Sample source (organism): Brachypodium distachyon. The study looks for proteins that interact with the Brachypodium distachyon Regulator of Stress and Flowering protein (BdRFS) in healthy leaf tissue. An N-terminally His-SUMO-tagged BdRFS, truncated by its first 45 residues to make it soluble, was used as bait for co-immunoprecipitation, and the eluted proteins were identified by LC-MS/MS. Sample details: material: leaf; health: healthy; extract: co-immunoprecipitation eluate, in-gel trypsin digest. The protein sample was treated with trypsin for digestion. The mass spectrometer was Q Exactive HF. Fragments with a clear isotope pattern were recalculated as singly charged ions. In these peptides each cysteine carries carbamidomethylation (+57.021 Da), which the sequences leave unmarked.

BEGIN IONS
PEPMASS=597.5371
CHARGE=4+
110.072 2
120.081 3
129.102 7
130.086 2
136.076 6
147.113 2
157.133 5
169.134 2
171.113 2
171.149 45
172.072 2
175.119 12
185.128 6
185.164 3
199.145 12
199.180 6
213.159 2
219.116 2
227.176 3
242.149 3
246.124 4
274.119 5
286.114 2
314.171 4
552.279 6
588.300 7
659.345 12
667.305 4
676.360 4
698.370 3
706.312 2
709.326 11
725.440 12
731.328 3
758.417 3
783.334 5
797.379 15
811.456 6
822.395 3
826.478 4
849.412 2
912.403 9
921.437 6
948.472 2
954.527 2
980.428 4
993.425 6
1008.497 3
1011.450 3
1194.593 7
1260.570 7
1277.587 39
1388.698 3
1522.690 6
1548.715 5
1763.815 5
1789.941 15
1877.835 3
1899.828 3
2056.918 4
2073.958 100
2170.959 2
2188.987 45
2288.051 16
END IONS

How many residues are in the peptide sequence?
Its length is 20 residues.

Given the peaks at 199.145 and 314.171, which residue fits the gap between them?
gap=115.026; residue=aspartate (D); residue mass=115.027

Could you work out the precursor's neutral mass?
With 1.00728 as the proton mass, (m/z − 1.00728) × 4 = 2386.119 Da.

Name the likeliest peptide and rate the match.
VVDPVDVDRDQRPNDDFTER
Confidence in the match: 99%

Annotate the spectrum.
- Imm-F, 120.081
- a2, 171.149
- y1, 175.119
- b2, 199.145
- b3, 314.171
- y4, 552.279
- y5, 667.305
- y8, 993.425
- y10-NH3, 1260.570
- y10, 1277.587
- y12, 1548.715
- y15, 1877.835
- y17-NH3, 2056.918
- y17, 2073.958
- y18-H2O, 2170.959
- y18, 2188.987
- y19, 2288.051

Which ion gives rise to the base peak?
m/z 2073.958 is due to y17, that is, the last 17 residues (PVDVDRDQRPNDDFTER), charge 1+.

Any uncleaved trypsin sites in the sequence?
1: after R9.